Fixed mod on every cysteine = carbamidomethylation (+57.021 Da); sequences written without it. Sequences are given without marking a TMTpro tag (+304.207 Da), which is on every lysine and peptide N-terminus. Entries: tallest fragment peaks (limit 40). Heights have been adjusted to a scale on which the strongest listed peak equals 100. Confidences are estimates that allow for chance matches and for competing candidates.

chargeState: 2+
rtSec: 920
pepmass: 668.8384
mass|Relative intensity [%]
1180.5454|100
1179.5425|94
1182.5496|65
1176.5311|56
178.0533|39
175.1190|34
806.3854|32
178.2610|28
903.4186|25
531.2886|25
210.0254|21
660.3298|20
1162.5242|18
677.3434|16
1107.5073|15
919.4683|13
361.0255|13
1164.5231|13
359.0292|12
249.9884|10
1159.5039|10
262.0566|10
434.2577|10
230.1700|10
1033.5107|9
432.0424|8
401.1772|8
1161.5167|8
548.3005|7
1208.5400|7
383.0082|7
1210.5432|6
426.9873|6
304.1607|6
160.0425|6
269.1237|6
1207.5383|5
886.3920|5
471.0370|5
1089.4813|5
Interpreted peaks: y1 175.12 | y2 304.16 | y4 531.29 | y5 660.33 | y7 903.42 | b1 434.26 | b2 548.30 | b3 677.34 | b4 806.39 | b5 919.47 | b6 1033.51 | y3-17 401.18 | y7-17 886.39
Peptide: ENEELNER
Confidence: secure
PTMs: only the fixed ones; Chemical formula: C48[13C]7H90N14[15N]2O22; Precursor mass error: +2.3 ppm; Explained intensity: 27%; Bonds covered: 7 of 7; Protein match: Rho-associated protein kinase 1 (Rock1, P70335); Taxon: Mus musculus; Stretches of unproven order: none

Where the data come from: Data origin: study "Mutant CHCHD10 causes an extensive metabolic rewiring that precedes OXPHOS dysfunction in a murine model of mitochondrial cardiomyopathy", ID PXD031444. Species sampled: Mus musculus. Heart tissue was minced, homogenized and lysed in 9 M urea, 50 mM Tris pH 8 with phosphatase and protease inhibitors. LC-MS/MS was run on an Orbitrap Fusion Lumos. Recorded for this sample: material: heart. Peptides were produced with trypsin as the protease. Instrument: Orbitrap Fusion Lumos (fragmentation by HCD).